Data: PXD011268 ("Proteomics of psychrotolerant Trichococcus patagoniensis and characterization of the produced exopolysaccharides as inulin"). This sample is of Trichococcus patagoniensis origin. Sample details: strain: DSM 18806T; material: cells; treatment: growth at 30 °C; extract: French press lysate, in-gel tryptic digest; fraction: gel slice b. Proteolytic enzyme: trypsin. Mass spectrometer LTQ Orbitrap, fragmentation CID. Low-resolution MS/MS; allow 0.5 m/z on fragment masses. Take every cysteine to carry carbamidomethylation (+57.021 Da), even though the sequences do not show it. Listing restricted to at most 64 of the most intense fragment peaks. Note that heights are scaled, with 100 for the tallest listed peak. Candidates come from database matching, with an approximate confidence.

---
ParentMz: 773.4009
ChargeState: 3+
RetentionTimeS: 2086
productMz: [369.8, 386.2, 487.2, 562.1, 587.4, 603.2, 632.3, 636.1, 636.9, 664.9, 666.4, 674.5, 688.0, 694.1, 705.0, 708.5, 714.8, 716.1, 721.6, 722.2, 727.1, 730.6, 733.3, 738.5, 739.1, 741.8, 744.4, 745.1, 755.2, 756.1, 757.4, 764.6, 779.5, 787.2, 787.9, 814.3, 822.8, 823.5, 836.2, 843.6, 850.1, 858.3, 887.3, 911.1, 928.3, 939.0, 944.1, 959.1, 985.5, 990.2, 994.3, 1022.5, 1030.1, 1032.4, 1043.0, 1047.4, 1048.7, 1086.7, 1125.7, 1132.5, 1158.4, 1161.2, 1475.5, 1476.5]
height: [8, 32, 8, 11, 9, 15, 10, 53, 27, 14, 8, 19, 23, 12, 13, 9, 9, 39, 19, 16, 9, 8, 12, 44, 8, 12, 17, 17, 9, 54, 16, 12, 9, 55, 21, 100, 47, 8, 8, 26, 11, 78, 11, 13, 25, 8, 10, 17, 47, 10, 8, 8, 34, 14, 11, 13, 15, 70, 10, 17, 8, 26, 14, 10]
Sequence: RVPPM(+15.99)FVPM(+15.99)AIGNMAAGNTAIK (confidence 99%)
Calculated monoisotopic mass: 2317.1745 Da | Precursor mass error: +2.7 ppm | Matched intensity: 42% | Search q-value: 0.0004 | Source protein: 3-oxoacyl-[acyl-carrier-protein] synthase 2 (C8U37_10974, A0A2T5IKG9) | Location: 127-148 | Neutral mass: 2317.181 Da | Order not shown by the fragments: R1-V2, P3-F6, P8-I11, M14-A15
Ion assignments:
603.2  y6
636.1  b11++
664.9  b12++
674.5  y7
722.2  b13++
738.5  y15++
744.4  b6
787.9  y16++ or b14++
822.8  b15++
843.6  b7
858.3  b16++
887.3  b17++
944.1  b18++
985.5  b19-H2O++
994.3  b19++
1030.1  b20++
1032.4  y20++
1047.4  y11
1086.7  b21++